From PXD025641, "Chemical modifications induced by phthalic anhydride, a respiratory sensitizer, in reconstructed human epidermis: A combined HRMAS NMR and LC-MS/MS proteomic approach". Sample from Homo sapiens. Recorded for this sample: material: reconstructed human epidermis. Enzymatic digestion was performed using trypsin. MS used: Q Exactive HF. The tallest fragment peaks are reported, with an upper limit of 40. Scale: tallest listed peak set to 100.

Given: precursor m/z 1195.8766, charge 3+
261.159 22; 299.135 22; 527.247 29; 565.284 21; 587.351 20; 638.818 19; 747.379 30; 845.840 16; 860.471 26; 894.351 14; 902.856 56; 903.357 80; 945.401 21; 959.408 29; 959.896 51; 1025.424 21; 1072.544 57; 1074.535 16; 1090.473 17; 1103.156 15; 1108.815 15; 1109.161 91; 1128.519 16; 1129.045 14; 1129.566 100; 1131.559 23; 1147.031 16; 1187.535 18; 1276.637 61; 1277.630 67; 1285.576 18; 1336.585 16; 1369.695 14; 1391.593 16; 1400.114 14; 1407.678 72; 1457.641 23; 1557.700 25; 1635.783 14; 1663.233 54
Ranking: {"LFPNSLDQTDMHGDSEYN(+0.98)IMFGPDIC(+57.02)GPGTKK": "medium"}
Peak identities:
261.159 22 (b2); 299.135 22 (internal PNS); 527.247 29 (internal PNSLD); 565.284 21 (y11++); 587.351 20 (y6); 638.818 19 (y12++); 747.379 30 (y7); 845.840 16 (?); 860.471 26 (y8); 894.351 14 (?); 902.856 56 (?); 903.357 80 (?); 945.401 21 (?); 959.408 29 (?); 959.896 51 (?); 1025.424 21 (?); 1072.544 57 (y10); 1074.535 16 (?); 1090.473 17 (?); 1103.156 15 (?); 1108.815 15 (?); 1109.161 91 (?); 1128.519 16 (?); 1129.045 14 (?); 1129.566 100 (y11); 1131.559 23 (?); 1147.031 16 (?); 1187.535 18 (?); 1276.637 61 (y12); 1277.630 67 (y12 M+1); 1285.576 18 (y23++); 1336.585 16 (?); 1369.695 14 (?); 1391.593 16 (y25-NH3++); 1400.114 14 (y25++); 1407.678 72 (y13); 1457.641 23 (y26++); 1557.700 25 (y28++); 1635.783 14 (y15); 1663.233 54 (y30++)